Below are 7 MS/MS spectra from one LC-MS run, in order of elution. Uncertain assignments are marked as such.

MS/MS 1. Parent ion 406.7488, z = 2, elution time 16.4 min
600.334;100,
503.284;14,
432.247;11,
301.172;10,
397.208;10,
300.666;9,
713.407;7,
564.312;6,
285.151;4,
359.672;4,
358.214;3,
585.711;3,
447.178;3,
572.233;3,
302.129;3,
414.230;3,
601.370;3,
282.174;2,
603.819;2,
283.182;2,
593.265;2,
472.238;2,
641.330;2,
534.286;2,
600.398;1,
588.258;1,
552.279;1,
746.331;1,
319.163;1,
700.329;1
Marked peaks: no assignments
Peptide candidates: unassigned

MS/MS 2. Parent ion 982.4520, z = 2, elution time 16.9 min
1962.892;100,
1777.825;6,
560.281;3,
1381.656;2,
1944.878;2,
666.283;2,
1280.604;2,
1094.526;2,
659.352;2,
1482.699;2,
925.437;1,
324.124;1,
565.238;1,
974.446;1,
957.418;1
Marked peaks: no assignments
Peptide candidates: unassigned
Seems to contain ions of: NAHSATTWSGQYVGGAEAR (2+), giving 560.28 y6; 659.35 y7; 1094.53 y11; 1280.60 y12; 1381.66 y13; 1482.70 y14; 1777.83 y17

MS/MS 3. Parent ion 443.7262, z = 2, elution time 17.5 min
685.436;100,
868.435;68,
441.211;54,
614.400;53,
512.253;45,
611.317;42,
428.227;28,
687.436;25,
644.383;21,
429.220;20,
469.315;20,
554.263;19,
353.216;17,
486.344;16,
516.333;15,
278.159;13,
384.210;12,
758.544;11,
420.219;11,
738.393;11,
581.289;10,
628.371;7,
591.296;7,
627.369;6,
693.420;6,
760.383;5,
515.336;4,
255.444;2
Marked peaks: 441.21 y3 +YMK; 512.25 y4 +A; 611.32 y5 +V; 428.23 b4-H2O; 429.22 b4-NH3; 591.30 b5-H2O
Peptide candidates:
1) QFVAYMK	80%

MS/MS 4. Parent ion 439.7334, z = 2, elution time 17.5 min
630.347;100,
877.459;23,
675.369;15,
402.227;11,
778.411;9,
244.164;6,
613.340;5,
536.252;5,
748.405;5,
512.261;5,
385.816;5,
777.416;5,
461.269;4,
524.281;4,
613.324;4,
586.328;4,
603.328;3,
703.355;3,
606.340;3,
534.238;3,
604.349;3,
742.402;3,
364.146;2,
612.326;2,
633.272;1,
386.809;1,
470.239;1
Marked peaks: 630.35 y6; 777.42 y7 +F; 364.15 b3 +TFD; 612.33 y6-H2O; 613.32 y6-NH3
Peptide candidates:
1) TFDGPLTK	55%

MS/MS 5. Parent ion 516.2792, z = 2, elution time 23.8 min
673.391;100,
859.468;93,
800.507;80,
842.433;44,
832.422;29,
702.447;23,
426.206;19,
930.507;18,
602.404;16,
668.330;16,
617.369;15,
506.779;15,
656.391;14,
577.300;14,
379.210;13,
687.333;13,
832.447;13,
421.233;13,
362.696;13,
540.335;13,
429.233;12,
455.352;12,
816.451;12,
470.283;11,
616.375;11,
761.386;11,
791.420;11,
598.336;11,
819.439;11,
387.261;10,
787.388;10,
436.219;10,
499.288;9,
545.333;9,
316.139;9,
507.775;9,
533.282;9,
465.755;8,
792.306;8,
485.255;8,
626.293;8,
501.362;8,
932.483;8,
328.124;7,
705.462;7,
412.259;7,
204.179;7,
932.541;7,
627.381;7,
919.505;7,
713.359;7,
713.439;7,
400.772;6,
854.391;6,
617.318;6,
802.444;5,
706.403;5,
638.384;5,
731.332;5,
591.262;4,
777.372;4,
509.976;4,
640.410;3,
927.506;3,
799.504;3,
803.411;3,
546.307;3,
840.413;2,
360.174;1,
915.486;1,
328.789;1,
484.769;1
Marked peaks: 545.33 y5; 616.38 y6 +A; 673.39 y7 +G; 859.47 y8 +W; 930.51 y9 +A; 465.76 y9²⁺; 842.43 y8-NH3; 421.23 y8-H2O²⁺; 507.78 prec-NH3²⁺
Peptide candidates:
1) TAWGAGIIDK	80%

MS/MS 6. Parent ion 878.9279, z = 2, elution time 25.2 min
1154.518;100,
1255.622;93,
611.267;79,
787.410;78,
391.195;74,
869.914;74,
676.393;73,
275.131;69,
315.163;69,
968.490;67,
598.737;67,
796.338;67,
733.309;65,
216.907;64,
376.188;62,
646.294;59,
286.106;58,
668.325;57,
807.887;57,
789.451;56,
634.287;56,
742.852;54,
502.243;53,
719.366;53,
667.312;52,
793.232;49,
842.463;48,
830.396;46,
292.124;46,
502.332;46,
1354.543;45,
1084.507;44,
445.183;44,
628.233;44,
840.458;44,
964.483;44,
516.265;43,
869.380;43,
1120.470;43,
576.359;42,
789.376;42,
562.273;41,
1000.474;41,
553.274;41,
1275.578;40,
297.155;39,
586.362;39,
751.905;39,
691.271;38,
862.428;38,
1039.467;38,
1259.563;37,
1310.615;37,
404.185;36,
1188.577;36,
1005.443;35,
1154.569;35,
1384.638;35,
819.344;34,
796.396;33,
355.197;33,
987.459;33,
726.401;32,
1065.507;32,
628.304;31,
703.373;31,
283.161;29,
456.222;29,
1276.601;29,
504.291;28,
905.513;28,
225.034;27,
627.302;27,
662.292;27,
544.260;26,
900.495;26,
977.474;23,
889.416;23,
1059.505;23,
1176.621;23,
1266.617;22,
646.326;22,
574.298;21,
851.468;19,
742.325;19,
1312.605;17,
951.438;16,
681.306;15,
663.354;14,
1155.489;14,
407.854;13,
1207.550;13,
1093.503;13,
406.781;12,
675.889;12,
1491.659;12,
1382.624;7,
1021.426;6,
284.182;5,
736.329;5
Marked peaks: 676.39 y6; 968.49 y8 +EY; 1154.57 y10 +AD; 1255.62 y11 +T; 628.30 y11²⁺; 1384.64 y12 +E; 502.24 b5; 789.38 b8 +TAD; 1065.51 y9-H2O; 355.20 b4-H2O; 869.91 prec-H2O²⁺
Peptide candidates:
1) VSSVETADEYTIDLSK	30%

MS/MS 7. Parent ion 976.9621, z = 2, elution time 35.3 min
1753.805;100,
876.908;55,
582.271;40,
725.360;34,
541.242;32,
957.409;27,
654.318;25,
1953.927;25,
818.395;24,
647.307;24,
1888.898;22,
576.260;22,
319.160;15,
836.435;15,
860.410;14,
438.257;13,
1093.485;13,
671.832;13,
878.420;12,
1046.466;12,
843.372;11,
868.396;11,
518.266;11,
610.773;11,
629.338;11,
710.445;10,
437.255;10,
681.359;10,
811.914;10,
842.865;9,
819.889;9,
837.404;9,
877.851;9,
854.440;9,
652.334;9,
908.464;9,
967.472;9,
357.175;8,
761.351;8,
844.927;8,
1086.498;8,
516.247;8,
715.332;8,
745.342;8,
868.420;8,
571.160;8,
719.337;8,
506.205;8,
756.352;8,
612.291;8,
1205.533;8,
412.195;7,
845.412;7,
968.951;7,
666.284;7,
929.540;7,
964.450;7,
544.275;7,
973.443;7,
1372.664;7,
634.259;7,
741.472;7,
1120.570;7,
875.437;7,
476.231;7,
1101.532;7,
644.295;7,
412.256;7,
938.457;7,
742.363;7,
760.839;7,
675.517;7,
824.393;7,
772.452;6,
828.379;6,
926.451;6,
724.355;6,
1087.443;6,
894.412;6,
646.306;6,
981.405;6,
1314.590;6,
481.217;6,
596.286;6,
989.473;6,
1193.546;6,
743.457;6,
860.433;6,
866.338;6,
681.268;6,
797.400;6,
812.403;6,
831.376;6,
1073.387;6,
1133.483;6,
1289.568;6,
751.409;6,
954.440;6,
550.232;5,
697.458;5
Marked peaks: 319.16 y3 +DGK; 576.26 y6 +DAA; 647.31 y7 +A; 964.45 y10 +M(ox)AV; 1093.49 y11 +E; 518.27 b5; 761.35 b7 +QD; 860.41 b8 +V; 989.47 b9 +E; 1289.57 b12-NH3
Peptide candidates:
1) GVITM(ox)QDVEM(ox)AVADAADGK	55%

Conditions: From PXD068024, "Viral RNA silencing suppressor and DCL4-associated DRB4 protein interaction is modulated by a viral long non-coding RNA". Organism: Nicotiana benthamiana. The study searches for host protein partners of the beet necrotic yellow vein virus silencing suppressor p14 in Nicotiana benthamiana leaves. Partners were captured by anti-Flag immunoprecipitation of transiently expressed Flag-p14 (against untagged p14) and by TurboID proximity labelling of TurboID-EYFP-p14 (against TurboID-EYFP), three biological replicates per construct, followed by LC-MS/MS. The sample: material: leaf; treatment: TurboID-EYFP-p14 (bait); extract: streptavidin enrichment of biotinylated proteins; dose: 200 µM biotin; time: 40 h post-infiltration plus 6 h biotin; method: timsTOF Pro 2, DDA. The enzyme used for digestion was trypsin.